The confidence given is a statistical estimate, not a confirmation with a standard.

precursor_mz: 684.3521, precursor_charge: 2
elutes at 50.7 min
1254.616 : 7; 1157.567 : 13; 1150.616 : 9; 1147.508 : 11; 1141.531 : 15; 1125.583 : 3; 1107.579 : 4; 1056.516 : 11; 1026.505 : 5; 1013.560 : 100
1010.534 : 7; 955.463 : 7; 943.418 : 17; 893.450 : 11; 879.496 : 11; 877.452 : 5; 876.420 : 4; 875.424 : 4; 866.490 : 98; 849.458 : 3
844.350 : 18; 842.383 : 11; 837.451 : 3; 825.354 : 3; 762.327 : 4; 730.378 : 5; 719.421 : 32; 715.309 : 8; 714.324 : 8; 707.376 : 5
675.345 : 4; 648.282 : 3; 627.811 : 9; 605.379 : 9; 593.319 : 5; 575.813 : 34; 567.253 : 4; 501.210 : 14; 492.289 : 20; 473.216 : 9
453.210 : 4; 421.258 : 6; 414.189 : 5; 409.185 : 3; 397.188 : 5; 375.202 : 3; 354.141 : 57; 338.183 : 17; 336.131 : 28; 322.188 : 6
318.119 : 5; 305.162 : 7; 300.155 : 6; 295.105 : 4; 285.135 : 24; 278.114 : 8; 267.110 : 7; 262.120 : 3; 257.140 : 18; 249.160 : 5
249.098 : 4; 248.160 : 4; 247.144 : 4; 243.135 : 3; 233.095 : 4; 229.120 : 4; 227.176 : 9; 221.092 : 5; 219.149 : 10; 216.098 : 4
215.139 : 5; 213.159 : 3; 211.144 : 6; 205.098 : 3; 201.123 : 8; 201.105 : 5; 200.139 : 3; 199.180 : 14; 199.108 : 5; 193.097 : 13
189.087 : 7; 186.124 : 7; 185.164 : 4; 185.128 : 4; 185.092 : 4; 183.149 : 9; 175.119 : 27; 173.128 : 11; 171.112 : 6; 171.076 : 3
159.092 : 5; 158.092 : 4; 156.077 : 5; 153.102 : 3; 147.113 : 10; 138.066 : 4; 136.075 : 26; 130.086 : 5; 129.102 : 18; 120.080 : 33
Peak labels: 147.11 y1 +K; 248.16 y2 +T; 707.38 y6; 893.45 y7 +W; 1056.52 y8 +Y; 1157.57 y9 +T; 1254.62 y10 +P; 627.81 y10++; 211.14 b2 +IP; 876.42 b7; 129.10 y1-H2O; 130.09 y1-NH3; 955.46 b8-H2O; 183.15 a2; 675.35 p-H2O++; 120.08 immonium F; 136.08 immonium Y; 159.09 immonium W
Candidate: IPTYWNTPFTK
Confidence: tentative
Not ruled out: LPTYWNTPFTK (tentative)
Precursor neutral mass: 1366.690 Da

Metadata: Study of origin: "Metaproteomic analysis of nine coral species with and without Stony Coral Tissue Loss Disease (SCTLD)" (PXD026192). Coral skeleton with tissue was lysed in 5% SDS by brushing and tip sonication, then reduced (DTT), alkylated (CAA) and trypsin-digested on micro S-traps; label-free bottom-up LC-MS/MS on an Orbitrap Fusion Lumos. Digested with trypsin. Run on Orbitrap Fusion Lumos.